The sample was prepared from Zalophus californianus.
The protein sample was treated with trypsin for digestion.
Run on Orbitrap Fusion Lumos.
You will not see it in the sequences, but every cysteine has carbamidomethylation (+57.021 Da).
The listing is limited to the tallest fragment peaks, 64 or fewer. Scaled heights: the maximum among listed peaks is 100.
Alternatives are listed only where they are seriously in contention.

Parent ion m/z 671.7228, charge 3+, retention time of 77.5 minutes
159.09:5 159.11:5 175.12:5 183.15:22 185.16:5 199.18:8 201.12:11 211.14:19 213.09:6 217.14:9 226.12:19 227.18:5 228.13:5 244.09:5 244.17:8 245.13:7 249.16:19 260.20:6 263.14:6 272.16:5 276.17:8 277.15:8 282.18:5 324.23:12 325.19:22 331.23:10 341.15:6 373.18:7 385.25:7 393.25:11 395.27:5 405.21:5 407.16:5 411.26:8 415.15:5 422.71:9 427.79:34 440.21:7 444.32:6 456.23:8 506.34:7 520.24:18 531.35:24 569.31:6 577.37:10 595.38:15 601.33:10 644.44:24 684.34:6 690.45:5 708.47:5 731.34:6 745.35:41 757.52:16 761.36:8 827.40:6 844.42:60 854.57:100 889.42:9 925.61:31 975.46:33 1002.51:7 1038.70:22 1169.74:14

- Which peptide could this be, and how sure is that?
  - IYQDPQVMLAPLISIALK (prob. 0.99)

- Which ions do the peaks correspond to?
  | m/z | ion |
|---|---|
| 183.15 | internal PL-CO |
| 199.18 | internal LI-CO |
| 201.12 | internal IS |
| 211.14 | internal PL |
| 213.09 | internal DP |
| 217.14 | internal ML-CO |
| 226.12 | internal PQ |
| 227.18 | internal LI |
| 228.13 | internal QV |
| 244.09 | internal QD |
| 245.13 | internal ML |
| 249.16 | a2 |
| 260.20 | y2 |
| 272.16 | internal SIA |
| 277.15 | b2 |
| 282.18 | internal LAP |
| 324.23 | internal PLI |
| 325.19 | internal PQV |
| 331.23 | y3 |
| 341.15 | internal QDP |
| 385.25 | internal ISIA |
| 395.27 | internal LAPL |
| 405.21 | b3 |
| 407.16 | internal YQD |
| 411.26 | internal PLIS |
| 427.79 | y8(2+) |
| 440.21 | internal DPQV |
| 444.32 | y4 |
| 456.23 | internal PQVM |
| 520.24 | b4 |
| 531.35 | y5 |
| 569.31 | internal PQVML |
| 595.38 | internal PLISIA |
| 644.44 | y6 |
| 745.35 | b6 |
| 757.52 | y7 |
| 827.40 | b7-NH3 |
| 844.42 | b7 |
| 854.57 | y8 |
| 925.61 | y9 |
| 975.46 | b8 |
| 1038.70 | y10 |
| 1169.74 | y11 |